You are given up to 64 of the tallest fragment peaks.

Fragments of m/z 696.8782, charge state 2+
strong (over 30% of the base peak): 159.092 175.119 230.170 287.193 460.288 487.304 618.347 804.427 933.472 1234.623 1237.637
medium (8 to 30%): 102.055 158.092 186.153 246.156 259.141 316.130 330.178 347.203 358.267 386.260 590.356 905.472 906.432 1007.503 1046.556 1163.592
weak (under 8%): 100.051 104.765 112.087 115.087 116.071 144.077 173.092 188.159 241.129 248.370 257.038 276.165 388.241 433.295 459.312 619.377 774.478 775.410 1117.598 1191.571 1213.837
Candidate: [TMT6plex]-GVTMWEIATR
Probability correct: 0.99
Modifications: a TMT 6/10/11-plex tag on the N-terminus | Elemental formula: C59[13C]4H102N15[15N]O17S | Mass error: -1.1 ppm | Bond coverage: 9 of 9 | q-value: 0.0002 | Observed mass: 1391.742 Da | Cleavage: one end was not made by the enzyme
Ion assignments:
102.055	E immonium
112.087	R-NH3 immonium
158.092	y1-NH3
159.092	W immonium
173.092	internal-AT
175.119	y1
230.170	intact tag
259.141	y2-NH3
276.165	y2
287.193	b1
316.130	internal-WE
330.178	y3-NH3
347.203	y3
358.267	a2
386.260	b2
459.312	a3
460.288	y4
487.304	b3
590.356	a4
618.347	b4
775.410	y6
804.427	b5
905.472	a6
933.472	b6
1007.503	y8
1046.556	b7
1117.598	b8

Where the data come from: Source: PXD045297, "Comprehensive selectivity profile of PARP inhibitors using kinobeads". Material from Homo sapiens was analysed. Experimental condition: material: lysate mix of HEK293, K-562, HepG2 cells and placenta; method: kinobeads pull-down, TMT labelled. enzyme=trypsin.